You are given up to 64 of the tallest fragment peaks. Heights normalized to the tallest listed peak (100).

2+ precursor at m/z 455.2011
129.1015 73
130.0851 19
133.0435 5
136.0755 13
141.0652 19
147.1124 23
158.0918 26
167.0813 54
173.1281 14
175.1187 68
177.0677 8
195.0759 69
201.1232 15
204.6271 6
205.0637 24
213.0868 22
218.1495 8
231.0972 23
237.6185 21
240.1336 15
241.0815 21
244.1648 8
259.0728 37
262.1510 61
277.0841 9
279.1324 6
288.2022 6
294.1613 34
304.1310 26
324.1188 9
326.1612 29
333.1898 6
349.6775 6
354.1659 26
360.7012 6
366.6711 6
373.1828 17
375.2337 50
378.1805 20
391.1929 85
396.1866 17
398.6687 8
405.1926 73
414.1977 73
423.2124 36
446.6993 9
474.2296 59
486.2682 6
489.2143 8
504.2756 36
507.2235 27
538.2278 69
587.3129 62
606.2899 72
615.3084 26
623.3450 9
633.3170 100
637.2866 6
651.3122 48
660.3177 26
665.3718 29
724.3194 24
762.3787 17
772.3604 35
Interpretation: EM(ox)EESIR
Est. probability: 99%
PTMs: oxidation on M2
Precursor mass error: -3.6 ppm
Taxon: Mus musculus
Precursor neutral mass: 908.388 Da
Fragment ions: 633.3170 is y5; 175.1187 is y1; 375.2337 is y3; 259.0728 is b2-H2O; 504.2756 is y4; 158.0918 is y1-NH3; 615.3084 is y5-H2O; 213.0868 is b2-CH4SO; 277.0841 is b2; 288.2022 is y2; 486.2682 is y4-H2O

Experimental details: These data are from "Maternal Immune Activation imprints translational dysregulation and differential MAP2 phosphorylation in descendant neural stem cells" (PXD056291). Species: Mus musculus. Experimental condition: material: neural stem cell line from fetal forebrain. The proteins had been digested by trypsin. MS used: Q Exactive.